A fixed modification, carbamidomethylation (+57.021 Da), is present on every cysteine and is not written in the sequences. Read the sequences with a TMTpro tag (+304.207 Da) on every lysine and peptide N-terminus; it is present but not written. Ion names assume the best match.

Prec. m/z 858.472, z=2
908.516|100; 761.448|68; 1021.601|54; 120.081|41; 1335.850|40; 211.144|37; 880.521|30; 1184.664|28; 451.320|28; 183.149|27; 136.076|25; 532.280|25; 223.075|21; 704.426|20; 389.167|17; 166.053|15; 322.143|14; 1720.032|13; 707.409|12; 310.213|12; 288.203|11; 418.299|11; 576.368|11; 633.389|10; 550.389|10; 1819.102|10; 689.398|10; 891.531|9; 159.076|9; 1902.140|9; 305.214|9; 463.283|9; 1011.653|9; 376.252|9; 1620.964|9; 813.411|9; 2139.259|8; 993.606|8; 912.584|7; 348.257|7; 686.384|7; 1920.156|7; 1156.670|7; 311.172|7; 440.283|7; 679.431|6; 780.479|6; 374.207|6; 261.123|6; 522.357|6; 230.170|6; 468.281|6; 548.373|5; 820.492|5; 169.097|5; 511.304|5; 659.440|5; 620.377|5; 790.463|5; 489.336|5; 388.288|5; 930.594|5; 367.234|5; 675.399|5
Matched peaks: 166.05 = y1; 223.08 = y2; 322.14 = y3; 532.28 = y5; 376.25 = b1; 463.28 = b2; 576.37 = b3; 633.39 = b4; 704.43 = b5; 761.45 = b6; 908.52 = b7; 1021.60 = b8; 1184.66 = b9; 159.08 = y2-CH4SO; 468.28 = y5-CH4SO; 348.26 = a1; 548.37 = a3; 880.52 = a7; 993.61 = a8; 1156.67 = a9; 183.15 = int. PL-CO; 211.14 = int. PL; 261.12 = int. YP; 310.21 = int. PLV; 367.23 = int. PLVG; 374.21 = int. IYP; 120.08 = imm. F; 136.08 = imm. Y; 305.21 = cleaved tag
Peptide candidates:
- ASIGAGFIYPLVGM[Oxidation] (prob. 99%)
Modifications: oxidation on M14 | Chemical formula: C74[13C]7H127N15[15N]2O21S | Theoretical neutral mass: 1714.9289 Da | Share of listed intensity explained: 66% | Bonds covered: 12 of 13 | Organism: Rattus norvegicus | Neutral mass: 1714.929 Da | Peptide ends: one end was not made by the enzyme

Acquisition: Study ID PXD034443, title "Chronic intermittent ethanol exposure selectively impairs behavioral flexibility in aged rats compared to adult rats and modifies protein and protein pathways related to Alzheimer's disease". The sample was sourced from Rattus norvegicus. Sample conditions: material: hippocampus; time: aged (70 weeks old at start); tmt mix: ethanol gavage and water gavage rats; fraction: 16. The digest was prepared with trypsin. Spectra were acquired on Q Exactive HF.